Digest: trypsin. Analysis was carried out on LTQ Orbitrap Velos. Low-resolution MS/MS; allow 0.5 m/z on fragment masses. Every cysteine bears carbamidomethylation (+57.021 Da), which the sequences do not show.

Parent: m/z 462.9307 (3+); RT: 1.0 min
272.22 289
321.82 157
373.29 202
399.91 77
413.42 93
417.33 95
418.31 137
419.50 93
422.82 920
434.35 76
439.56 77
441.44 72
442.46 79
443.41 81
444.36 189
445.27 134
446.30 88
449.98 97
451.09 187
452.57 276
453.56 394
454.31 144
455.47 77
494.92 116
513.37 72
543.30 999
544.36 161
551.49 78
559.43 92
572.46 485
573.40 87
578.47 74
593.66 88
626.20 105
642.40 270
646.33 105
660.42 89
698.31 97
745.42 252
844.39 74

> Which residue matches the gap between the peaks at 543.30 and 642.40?
Spacing 99.10 -> valine (V), residue mass 99.07.

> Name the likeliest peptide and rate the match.
VTLSTSGVVPALDK - almost certain, 99%

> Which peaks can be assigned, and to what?
543.30 = y5; 272.22 = y5 2+; 642.40 = y6; 321.82 = y6 2+; 399.91 = y8 2+; 443.41 = y9 2+; 646.33 = b7; 745.42 = b8; 844.39 = b9; 422.82 = b9 2+; 434.35 = y9-H2O 2+; 373.29 = b8 2+ or a4; 544.36 = y5 M+1

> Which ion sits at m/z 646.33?
The peak at m/z 646.33 is the ion b7, which here means the first 7 residues (VTLSTSG), charge 1+.

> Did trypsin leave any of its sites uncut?
None.

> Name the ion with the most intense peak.
The ion at m/z 543.30 is y5, corresponding to the last 5 residues (PALDK), charge 1+.

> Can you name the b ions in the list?
b7, b8 and b9.